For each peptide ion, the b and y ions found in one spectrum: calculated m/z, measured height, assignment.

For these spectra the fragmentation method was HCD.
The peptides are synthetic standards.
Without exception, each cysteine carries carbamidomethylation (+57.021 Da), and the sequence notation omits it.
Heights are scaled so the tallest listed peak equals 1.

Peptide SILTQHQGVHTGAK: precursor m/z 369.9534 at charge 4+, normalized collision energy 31
> 147.113  0.42 [y1]
> 201.123  0.47 [b2]
> 218.150  0.07 [y2]
> 257.143  0.25 [y5++]
> 275.171  0.28 [y3]
> 312.167  0.05 [y9+++]
> 376.219  0.58 [y4]
> 388.535  0.26 [y11+++]
> 426.230  0.08 [y12+++]
> 467.746  1.00 [y9++]
> 513.278  0.39 [y5]
> 582.299  0.54 [y11++]
> 669.368  0.67 [y7]
> 797.426  0.49 [y8]
> 934.485  0.37 [y9]

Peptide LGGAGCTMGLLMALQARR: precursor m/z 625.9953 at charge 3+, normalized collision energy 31
> 171.113  0.16 [b2]
> 175.119  0.11 [y1]
> 228.134  0.27 [b3]
> 299.171  0.04 [b4]
> 479.784  0.02 [y8++]
> 516.224  0.01 [b6]
> 536.326  0.02 [y9++]
> 564.837  0.23 [y10++]
> 630.357  0.22 [y11++]
> 680.881  0.48 [y12++]
> 760.897  0.29 [y13++]
> 789.407  0.94 [y14++]
> 824.926  0.21 [y15++]
> 853.437  0.44 [y16++]
> 881.947  1.00 [y17++]
> 958.561  0.01 [y8]

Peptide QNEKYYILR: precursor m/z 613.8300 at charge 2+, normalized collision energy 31
> 175.119  0.30 [y1]
> 243.109  0.10 [b2]
> 288.203  0.15 [y2]
> 372.151  0.06 [b3]
> 401.287  0.23 [y3]
> 428.258  0.11 [y6++]
> 492.779  0.03 [y7++]
> 549.801  0.13 [y8++]
> 564.350  0.65 [y4]
> 663.310  0.01 [b5]
> 727.414  1.00 [y5]
> 855.509  0.39 [y6]
> 984.551  0.36 [y7]
> 1098.594  0.07 [y8]

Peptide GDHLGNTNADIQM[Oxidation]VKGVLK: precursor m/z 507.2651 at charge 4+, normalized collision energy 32
> 147.113  0.49 [y1]
> 173.056  0.01 [b2]
> 212.103  0.04 [b4++]
> 260.197  0.16 [y2]
> 310.115  0.28 [b3]
> 344.548  0.02 [y9+++]
> 348.159  0.04 [b7++]
> 395.746  0.04 [y7++]
> 405.180  0.04 [b8++]
> 416.287  0.18 [y4]
> 423.199  0.16 [b4]
> 459.776  0.20 [y8++]
> 478.266  1.00 [y13+++]
> 480.220  0.14 [b5]
> 516.318  0.35 [y9++]
> 544.382  0.11 [y5]
> 573.831  0.17 [y10++]
> 594.263  0.20 [b6]
> 609.350  0.23 [y11++]
> 643.450  0.08 [y6]
> 666.371  0.03 [y12++]
> 695.311  0.11 [b7]
> 790.486  0.10 [y7]
> 809.354  0.04 [b8]
> 918.544  0.06 [y8]

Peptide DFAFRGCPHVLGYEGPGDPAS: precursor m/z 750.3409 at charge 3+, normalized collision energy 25
> 106.050  0.02 [y1]
> 177.087  0.01 [y2]
> 274.140  0.62 [y3]
> 334.140  0.01 [b3]
> 389.167  0.03 [y4]
> 543.241  0.05 [y6]
> 544.740  0.05 [b9++]
> 594.274  0.05 [b10++]
> 600.262  0.05 [y7]
> 637.309  0.02 [b5]
> 650.816  0.06 [b11++]
> 679.327  0.05 [b12++]
> 760.859  0.09 [b13++]
> 825.380  0.26 [b14++]
> 853.891  0.24 [b15++]
> 930.928  0.07 [b17++]
> 988.441  1.00 [b18++]
> 1072.486  0.02 [b20++]
> 1187.542  0.04 [b10]
> 1300.625  0.02 [b11]

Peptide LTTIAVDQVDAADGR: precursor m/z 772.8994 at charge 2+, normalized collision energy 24
> 175.119  0.02 [y1]
> 215.139  0.16 [b2]
> 232.140  0.17 [y2]
> 316.187  0.16 [b3]
> 347.167  0.09 [y3]
> 418.204  0.08 [y4]
> 429.271  0.12 [b4]
> 473.715  0.01 [y9++]
> 489.242  0.15 [y5]
> 500.308  0.19 [b5]
> 523.249  0.02 [y10++]
> 558.768  0.05 [y11++]
> 599.376  0.09 [b6]
> 604.269  0.35 [y6]
> 615.310  0.07 [y12++]
> 665.833  0.11 [y13++]
> 703.337  0.24 [y7]
> 714.403  0.05 [b7]
> 716.357  0.03 [y14++]
> 831.396  0.25 [y8]
> 842.462  0.04 [b8]
> 941.530  0.03 [b9]
> 946.422  1.00 [y9]
> 1045.491  0.81 [y10]
> 1056.557  0.02 [b10]
> 1116.528  0.98 [y11]
> 1127.594  0.01 [b11]
> 1198.631  0.01 [b12]
> 1229.612  0.14 [y12]
> 1313.658  0.01 [b13]
> 1330.660  0.11 [y13]
> 1370.680  0.01 [b14]
> 1431.707  0.01 [y14]